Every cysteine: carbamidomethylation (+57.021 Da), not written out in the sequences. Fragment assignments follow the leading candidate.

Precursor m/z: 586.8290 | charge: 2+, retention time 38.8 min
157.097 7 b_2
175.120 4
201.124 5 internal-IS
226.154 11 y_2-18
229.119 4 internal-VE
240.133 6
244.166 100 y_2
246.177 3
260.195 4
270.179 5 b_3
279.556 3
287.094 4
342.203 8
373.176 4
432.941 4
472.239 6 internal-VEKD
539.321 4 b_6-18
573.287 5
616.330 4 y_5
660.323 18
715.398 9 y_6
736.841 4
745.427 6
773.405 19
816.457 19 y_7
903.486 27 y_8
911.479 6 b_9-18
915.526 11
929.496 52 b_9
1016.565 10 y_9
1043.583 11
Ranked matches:
1. GVISTVEKDPK, confident
Modified residues: none; Error: -1.2 ppm; Bond coverage: 6 of 10; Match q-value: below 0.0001; Protein's organism: Aquifex aeolicus; Stretches of unproven order: G1-V2, E7-D9, P10-K11

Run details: The sample material stems from Aquifex aeolicus. Digestion was done with trypsin. The fragmentation method was HCD, and the measurements were made on Q Exactive.